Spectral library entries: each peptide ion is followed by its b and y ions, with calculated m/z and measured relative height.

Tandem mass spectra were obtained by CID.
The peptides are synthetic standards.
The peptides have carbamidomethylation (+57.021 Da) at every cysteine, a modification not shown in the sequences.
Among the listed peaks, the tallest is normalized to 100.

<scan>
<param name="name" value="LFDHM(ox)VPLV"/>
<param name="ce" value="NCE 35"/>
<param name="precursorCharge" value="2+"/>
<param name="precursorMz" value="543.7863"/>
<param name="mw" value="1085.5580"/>
<masses>231.170 261.160 328.223 356.197 380.178 427.292 428.705 485.247 487.244 513.246 660.281 759.349 826.413 856.402 969.486</masses>
<heights>3 2 56 3 1 19 33 100 2 2 2 92 4 3 14</heights>
<assignment>"y2" "b2" "y3" "y6^2" "b6^2" "y4" "b7^2" "b8^2" "y8^2" "b4" "b5" "b6" "y7" "b7" "b8"</assignment>
</scan>

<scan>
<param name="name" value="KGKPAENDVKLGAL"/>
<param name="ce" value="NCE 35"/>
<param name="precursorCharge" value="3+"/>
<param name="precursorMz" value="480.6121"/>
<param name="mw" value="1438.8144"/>
<masses>186.124 203.139 241.658 260.160 300.708 306.179 314.219 358.221 363.201 373.245 411.271 415.243 420.714 501.340 534.296 563.809 590.838 600.408 611.351 619.349 627.856 654.867 656.367 715.435 725.394 829.478 840.421 939.489 1126.610</masses>
<heights>2 3 4 2 2 2 2 2 4 5 2 17 10 21 7 9 6 38 14 5 3 45 100 16 2 16 1 3 2</heights>
<assignment>"b2" "y2" "b5^2" "y3" "y6^2" "b6^2" "b3" "y7^2" "b7^2" "y4" "b4" "y8^2" "b8^2" "y5" "b10^2" "y11^2" "b11^2" "y6" "b6" "b12^2" "y12^2" "b13^2" "y13^2" "y7" "b7" "y8" "b8" "b9" "y11"</assignment>
</scan>

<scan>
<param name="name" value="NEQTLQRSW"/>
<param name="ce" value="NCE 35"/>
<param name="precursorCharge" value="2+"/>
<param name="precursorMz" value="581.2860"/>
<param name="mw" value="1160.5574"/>
<masses>205.097 244.093 292.129 345.190 372.151 395.714 435.725 448.230 459.743 473.199 479.241 524.265 576.289 586.283 689.373 714.342 790.421 870.443 918.479 957.475</masses>
<heights>26 28 44 1 34 1 8 100 21 27 35 11 24 10 49 30 69 62 63 56</heights>
<assignment>"y1" "b2" "y2" "y5^2" "b3" "y6^2" "b7^2" "y3" "y7^2" "b4" "b8^2" "y8^2" "y4" "b5" "y5" "b6" "y6" "b7" "y7" "b8"</assignment>
</scan>

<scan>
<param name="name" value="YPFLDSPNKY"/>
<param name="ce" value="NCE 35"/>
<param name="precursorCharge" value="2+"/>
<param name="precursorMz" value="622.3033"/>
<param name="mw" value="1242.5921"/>
<masses>182.081 261.123 310.176 408.192 424.219 492.245 521.276 531.766 540.772 608.304 636.303 723.335 820.388 836.415 934.430 983.483 1062.526 1080.536</masses>
<heights>3 18 6 18 4 19 49 24 100 83 59 82 3 33 41 48 28 9</heights>
<assignment>"y1" "b2" "y2" "b3" "y3" "y8^2" "b4" "b9^2" "y9^2" "y5" "b5" "b6" "b7" "y7" "b8" "y8" "b9" "y9"</assignment>
</scan>

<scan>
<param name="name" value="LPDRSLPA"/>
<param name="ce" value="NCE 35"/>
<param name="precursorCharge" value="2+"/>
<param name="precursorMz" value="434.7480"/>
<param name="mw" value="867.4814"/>
<masses>187.108 211.144 300.192 326.171 341.698 378.206 390.224 482.272 543.325 569.304 658.352 682.388 755.405</masses>
<heights>63 2 1 2 3 53 23 1 2 5 7 100 9</heights>
<assignment>"y2" "b2" "y3" "b3" "b6^2" "y7^2" "b7^2" "b4" "y5" "b5" "y6" "b6" "y7"</assignment>
</scan>

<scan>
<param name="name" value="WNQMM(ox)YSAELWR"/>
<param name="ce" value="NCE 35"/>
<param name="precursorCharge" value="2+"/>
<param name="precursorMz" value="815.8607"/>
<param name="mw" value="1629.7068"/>
<masses>301.130 361.198 429.188 462.732 474.282 560.229 601.770 603.325 665.800 674.362 707.264 722.821 761.394 870.327 924.457 957.359 1028.396 1071.493 1157.439 1202.533 1270.523 1330.592 1444.635 1456.602</masses>
<heights>16 46 30 5 70 19 8 65 57 49 24 19 100 14 95 14 11 84 24 78 24 49 5 35</heights>
<assignment>"b2" "y2" "b3" "y7^2" "y3" "b4" "y9^2" "y4" "y10^2" "y5" "b5" "y11^2" "y6" "b6" "y7" "b7" "b8" "y8" "b9" "y9" "b10" "y10" "y11" "b11"</assignment>
</scan>